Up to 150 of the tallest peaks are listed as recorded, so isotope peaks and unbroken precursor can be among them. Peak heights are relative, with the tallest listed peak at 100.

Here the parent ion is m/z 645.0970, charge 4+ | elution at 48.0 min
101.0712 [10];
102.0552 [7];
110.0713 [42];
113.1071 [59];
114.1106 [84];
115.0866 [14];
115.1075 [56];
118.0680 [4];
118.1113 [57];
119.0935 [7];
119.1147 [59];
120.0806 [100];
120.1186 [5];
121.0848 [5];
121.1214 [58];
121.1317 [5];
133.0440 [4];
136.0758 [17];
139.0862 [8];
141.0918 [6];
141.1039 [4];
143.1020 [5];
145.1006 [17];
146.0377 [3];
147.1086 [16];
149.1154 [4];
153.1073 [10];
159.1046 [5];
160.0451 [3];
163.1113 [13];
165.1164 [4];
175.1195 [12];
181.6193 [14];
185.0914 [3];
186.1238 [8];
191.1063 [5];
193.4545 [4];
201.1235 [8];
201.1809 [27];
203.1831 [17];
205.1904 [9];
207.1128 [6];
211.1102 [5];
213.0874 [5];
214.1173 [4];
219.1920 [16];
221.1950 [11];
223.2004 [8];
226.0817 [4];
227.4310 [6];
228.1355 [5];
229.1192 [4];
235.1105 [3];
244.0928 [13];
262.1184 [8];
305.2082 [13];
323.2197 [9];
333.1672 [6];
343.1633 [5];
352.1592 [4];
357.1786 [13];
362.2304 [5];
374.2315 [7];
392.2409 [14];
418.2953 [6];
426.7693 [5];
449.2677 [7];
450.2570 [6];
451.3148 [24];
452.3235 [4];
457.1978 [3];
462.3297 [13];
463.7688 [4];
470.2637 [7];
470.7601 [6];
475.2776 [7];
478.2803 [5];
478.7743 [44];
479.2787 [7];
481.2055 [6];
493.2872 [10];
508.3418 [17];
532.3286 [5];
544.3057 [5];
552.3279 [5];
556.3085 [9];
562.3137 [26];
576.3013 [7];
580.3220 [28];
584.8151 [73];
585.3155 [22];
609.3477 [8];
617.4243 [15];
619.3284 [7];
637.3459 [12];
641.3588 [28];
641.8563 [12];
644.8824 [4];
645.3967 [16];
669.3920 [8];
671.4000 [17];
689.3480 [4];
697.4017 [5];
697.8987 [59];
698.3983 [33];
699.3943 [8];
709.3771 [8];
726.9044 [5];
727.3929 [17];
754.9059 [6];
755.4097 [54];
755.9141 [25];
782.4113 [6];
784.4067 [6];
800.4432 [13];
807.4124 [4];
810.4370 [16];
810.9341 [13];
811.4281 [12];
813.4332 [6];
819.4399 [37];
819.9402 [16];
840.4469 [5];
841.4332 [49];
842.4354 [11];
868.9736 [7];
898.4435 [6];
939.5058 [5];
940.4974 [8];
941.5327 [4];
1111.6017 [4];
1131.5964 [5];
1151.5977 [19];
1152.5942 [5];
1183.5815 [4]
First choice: [+304.2054]-STSFNVQDLLPDRE[+57.0215]YK[+304.2054]
Certainty: doubtful, 35%
Neutral mass: 2576.359 Da
Matched peaks: 451.31 y1 +K[+304.2054], 800.44 y3 +E[+57.0215]Y, 478.77 y4++ +R, 584.82 y6++ +PD, 641.36 y7++ +L, 697.90 y8++ +L, 755.41 y9++ +D, 819.44 y10++ +Q, 868.97 y11++ +V, 392.24 b1 +[+304.2054]-S, 493.29 b2 +T, 580.32 b3 +S, 727.39 b4 +F, 841.43 b5 +N, 940.50 b6 +V, 1183.58 b8 +QD, 939.51 y4-NH3, 470.26 y4-NH3++, 1151.60 y6-NH3, 576.30 y6-NH3++, 810.44 y10-H2O++, 475.28 b2-H2O, 562.31 b3-H2O, 709.38 b4-H2O, 552.33 a3, 699.39 a4, 813.43 a5, 185.09 int. PD-CO, 186.12 int. NV-CO, 201.12 int. DL-CO, 213.09 int. PD, 214.12 int. NV, 228.14 int. VQ, 229.12 int. DL, 244.09 int. QD, 262.12 int. FN, 101.07 Q immonium, 136.08 Y immonium, 113.11 reporter, 114.11 reporter, 115.11 reporter, 118.11 reporter, 119.11 reporter, 120.12 reporter, 121.12 reporter, 479.28 y4++ isotope, 585.32 y6++ isotope, 641.86 y7++ isotope, 698.40 y8++ isotope, 755.91 y9++ isotope, 810.93 y10-H2O++ isotope, 819.94 y10++ isotope, 842.44 b5 isotope, 1152.59 y6-NH3 isotope

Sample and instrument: The analysed material came from Capra hircus. The proteins underwent trypsin digestion. The instrument was Q Exactive HF.